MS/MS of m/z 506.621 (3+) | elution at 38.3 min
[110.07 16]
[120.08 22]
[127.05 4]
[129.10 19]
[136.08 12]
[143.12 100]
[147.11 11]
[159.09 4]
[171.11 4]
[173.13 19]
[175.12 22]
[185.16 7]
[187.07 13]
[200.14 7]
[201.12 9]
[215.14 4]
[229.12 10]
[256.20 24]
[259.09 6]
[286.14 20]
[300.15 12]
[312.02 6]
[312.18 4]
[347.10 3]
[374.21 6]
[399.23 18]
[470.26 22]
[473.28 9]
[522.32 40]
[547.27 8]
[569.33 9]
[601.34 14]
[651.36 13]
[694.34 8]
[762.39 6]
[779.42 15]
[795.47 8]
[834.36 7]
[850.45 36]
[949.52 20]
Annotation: 110.07: imm(H), 143.12: a1+, 171.11: b1+, 175.12: y1+, 187.07: internal DA, 201.12: internal LD-CO, 229.12: internal LD, 256.20: a2+, 286.14: internal DAV, 300.15: internal LDA, 312.18: y2+, 399.23: b3+, 470.26: b4+, 522.32: y4+, 569.33: b5+, 651.36: y5+, 762.39: y6-NH3+, 779.42: y6+, 850.45: y7+, 949.52: y8+
Call: [Carbamidomethyl]-ILDAVVAQEPLHR
Assignment confidence: highly likely
Modified residues: carbamidomethylation on the N-terminus | Formula: C67H112N20O20 | Share of listed intensity explained: 69% | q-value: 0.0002 | Protein: 116 kDa U5 small nuclear ribonucleoprotein component (EFTUD2, Q15029) | Protein positions: 791-803 | Taxon: Homo sapiens | Observed mass: 1516.841 Da

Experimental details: Taxonomy: Homo sapiens. The sample: strain: HEK293T; material: cells; treatment: paclitaxel (mitotic arrest); time: mitosis; medium: DMEM with 10% fetal bovine serum; extract: anti-FLAG immunoprecipitation, in-gel digest. Peptides were produced with trypsin as the protease. The peptide ions were fragmented by HCD; the mass spectrometer was Q Exactive HF.